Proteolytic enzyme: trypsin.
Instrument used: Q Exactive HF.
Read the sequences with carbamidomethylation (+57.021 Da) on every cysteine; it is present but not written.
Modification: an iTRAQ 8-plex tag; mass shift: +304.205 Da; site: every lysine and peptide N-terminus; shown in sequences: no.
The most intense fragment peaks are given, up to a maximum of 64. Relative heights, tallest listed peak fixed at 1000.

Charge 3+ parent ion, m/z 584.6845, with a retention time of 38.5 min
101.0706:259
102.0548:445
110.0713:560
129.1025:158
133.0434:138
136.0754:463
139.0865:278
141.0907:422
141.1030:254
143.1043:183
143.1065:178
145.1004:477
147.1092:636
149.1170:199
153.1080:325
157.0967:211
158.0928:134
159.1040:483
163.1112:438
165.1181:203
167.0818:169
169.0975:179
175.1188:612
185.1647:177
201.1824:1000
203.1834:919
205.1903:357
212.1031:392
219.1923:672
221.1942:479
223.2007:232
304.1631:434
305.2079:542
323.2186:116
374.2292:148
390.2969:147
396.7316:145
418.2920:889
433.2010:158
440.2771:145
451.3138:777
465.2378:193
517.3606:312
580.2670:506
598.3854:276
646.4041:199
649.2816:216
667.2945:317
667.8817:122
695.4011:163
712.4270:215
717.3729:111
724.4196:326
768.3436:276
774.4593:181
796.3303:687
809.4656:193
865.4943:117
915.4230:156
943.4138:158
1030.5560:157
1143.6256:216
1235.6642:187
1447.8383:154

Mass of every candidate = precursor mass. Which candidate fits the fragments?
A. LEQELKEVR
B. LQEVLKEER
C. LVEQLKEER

C; LVEQLKEER. Totals of matched b and y ions: 3 for A, 7 for B and 9 for C.

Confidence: very strong, 99%
Peak labels: immonium Q at 101.0706, immonium E at 102.0548, y1-NH3 at 158.0928, y1 at 175.1188, y2 at 304.1631, cleaved tag at 305.2079, a1 at 390.2969, b1 at 418.2920, y3 at 433.2010, b2 at 517.3606, b3 at 646.4041, y8(2+) at 667.8817, b4 at 774.4593, y4 at 865.4943, y7 at 1235.6642